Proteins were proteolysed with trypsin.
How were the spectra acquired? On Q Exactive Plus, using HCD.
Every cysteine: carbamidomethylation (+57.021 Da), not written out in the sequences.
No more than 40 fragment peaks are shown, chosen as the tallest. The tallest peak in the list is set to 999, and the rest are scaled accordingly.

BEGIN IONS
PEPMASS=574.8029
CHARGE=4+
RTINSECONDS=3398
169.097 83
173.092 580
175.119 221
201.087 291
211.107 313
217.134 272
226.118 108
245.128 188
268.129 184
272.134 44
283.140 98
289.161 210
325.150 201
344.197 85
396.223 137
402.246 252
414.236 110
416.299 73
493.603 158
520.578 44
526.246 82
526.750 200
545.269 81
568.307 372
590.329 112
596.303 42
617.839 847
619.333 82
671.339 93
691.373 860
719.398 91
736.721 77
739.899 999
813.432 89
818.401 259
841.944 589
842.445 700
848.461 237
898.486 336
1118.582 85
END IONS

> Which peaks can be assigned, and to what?
ion	m/z
y1	175.119
y3	289.161
y4	402.246
y8	848.461
y10 2+	568.307
y11 2+	617.839
y12 2+	691.373
y13 2+	739.899
y13 3+	493.603
y14 2+	813.432
y15 2+	841.944
y16 2+	898.486
b2	201.087
b7	671.339
b8	818.401
y3-NH3	272.134
y10-NH3	1118.582
b6-H2O	596.303
a2	173.092
internal FP-CO	217.134
internal FP	245.128
internal PFV	344.197
internal GDKI	414.236
y15 2+ 13C	842.445

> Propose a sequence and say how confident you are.
AEGDKIGFPFVMRPSYVLGGR (secure, 99%)

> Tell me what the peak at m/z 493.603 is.
The peak at m/z 493.603 belongs to y13 3+, i.e. the last 13 residues (PFVMRPSYVLGGR), charge 3+.